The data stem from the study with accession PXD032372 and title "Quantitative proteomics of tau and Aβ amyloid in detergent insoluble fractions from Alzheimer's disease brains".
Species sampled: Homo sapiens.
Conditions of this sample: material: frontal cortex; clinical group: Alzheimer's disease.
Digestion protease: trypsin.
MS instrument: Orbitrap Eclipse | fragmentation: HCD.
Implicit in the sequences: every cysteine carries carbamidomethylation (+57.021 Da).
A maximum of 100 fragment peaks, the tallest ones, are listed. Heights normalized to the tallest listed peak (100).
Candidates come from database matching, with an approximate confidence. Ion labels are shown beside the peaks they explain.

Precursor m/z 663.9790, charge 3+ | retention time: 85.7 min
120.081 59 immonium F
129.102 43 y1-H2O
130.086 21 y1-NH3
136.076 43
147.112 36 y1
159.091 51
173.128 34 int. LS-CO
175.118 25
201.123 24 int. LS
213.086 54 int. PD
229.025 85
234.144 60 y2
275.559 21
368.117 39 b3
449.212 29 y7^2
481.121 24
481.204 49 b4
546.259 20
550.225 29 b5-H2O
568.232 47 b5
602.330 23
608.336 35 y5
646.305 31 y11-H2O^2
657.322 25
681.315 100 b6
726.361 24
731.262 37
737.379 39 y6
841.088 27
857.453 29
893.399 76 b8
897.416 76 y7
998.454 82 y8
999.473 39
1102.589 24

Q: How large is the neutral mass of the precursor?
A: Result 1988.915 Da; calc: (m/z − 1.00728) × 3.

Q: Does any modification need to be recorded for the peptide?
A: Negative.

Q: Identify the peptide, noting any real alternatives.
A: DDHLSLPDVTCENFISK
Certainty: high
Alternatives: -

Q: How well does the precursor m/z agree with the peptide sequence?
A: That is an error of +0.1 ppm, since the calculated m/z is 663.9789.

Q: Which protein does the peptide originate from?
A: Chromodomain-helicase-DNA-binding protein 6 (CHD6, Q8TD26), residues 1669 to 1685.

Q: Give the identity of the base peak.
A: Ion: b6. m/z: 681.315. Corresponds to the first 6 residues (DDHLSL), charge 1+.